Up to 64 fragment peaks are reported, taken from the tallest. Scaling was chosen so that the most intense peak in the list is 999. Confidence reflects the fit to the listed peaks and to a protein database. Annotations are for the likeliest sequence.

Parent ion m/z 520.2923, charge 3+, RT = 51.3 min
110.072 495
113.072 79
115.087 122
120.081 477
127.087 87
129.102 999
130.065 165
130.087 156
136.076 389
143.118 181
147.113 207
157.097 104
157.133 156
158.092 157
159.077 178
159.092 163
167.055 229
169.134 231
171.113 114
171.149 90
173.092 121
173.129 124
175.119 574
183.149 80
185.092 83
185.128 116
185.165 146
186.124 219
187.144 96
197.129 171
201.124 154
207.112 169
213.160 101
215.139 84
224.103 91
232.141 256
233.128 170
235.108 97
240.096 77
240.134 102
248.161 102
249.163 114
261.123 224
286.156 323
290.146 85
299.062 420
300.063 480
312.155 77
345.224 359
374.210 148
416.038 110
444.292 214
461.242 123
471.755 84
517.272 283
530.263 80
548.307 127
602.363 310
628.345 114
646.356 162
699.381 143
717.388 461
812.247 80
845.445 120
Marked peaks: imm Y = 136.076 | y(1)-NH3 = 158.092 | y(1) = 175.119 | b(2) = 186.124 | y(2) = 232.141 | int(PVD) = 312.155 | y(3) = 345.224 | int(PYL) = 374.210 | y(4) = 444.292 | int(PYLS) = 461.242 | y(11)-H2O^2 = 548.307 | y(6) = 602.363 | b(6)-H2O = 628.345 | b(6) = 646.356 | y(7)-H2O = 699.381 | y(7) = 717.388
Proposed peptide: GKPYLSPVDGTVLGR (near certain, 99%)
Modifications: none
Elemental formula: C70H115N19O21
Monoisotopic mass: 1557.8515 Da
Error: +2.3 ppm
Explained intensity: 31%
Cleavages seen: 8 of 14
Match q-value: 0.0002
Source protein: Aldehyde dehydrogenase family protein (MXAN_2841, Q1D8H1)
Taxon: Myxococcus xanthus
Measured neutral mass: 1557.855 Da
Order not fixed by the main ion series: G1-K2, P3-S6, P7-V8, G10-T11

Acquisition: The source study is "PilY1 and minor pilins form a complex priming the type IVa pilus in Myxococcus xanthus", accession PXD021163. Material from Myxococcus xanthus DK 1622 was analysed. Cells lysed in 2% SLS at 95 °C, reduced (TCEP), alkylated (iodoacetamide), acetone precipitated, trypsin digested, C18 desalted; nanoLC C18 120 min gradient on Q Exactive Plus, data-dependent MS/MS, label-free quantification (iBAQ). Sample conditions: strain: DK1622 derivative. Digested with trypsin.